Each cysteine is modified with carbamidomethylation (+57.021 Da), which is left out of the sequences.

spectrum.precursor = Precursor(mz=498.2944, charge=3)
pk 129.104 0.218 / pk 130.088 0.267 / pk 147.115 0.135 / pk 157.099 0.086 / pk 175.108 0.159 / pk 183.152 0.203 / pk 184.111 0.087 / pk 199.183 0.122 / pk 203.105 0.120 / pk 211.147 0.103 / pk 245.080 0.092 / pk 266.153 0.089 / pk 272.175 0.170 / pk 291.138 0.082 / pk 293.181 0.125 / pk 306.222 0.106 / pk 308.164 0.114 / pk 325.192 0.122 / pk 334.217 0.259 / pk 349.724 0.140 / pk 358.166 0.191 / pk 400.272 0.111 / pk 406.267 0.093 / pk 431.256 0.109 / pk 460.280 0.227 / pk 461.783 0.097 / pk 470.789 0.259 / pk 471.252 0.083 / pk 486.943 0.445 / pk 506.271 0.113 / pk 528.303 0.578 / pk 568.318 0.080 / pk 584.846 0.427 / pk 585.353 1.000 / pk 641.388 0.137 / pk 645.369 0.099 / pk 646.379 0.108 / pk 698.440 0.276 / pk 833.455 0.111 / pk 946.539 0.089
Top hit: NPILDELIGQKPR, confident, 99%
Formula: C66H113N19O20 | Error: +13.7 ppm | Share of listed intensity explained: 62% | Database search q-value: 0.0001 | From protein: Ribosome biogenesis GTPase A (ylqF, A0A2R8A0Z3) | Measured neutral mass: 1491.861 Da | Residues the ladder does not order: G9-Q10, P12-R13
Assignments: 183.152 int PI-CO, 184.111 a2+, 211.147 int PI, 245.080 int DE, 272.175 y2+, 293.181 y5++, 308.164 b3-NH3+, 325.192 b3+, 349.724 y6++, 358.166 int LDE, 400.272 y3+, 406.267 y7++, 460.280 y12+++, 461.783 y8-H2O++, 470.789 y8++, 471.252 int ILDE, 528.303 y9++, 584.846 y10++, 585.353 y5+, 641.388 y11++, 698.440 y6+

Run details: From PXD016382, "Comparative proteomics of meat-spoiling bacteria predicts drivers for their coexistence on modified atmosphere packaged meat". Sample conditions: material: bacterial cells; medium: meat simulation medium; time: exponential growth phase. Digest: trypsin. Recorded with HCD fragmentation (instrument: Q Exactive HF-X).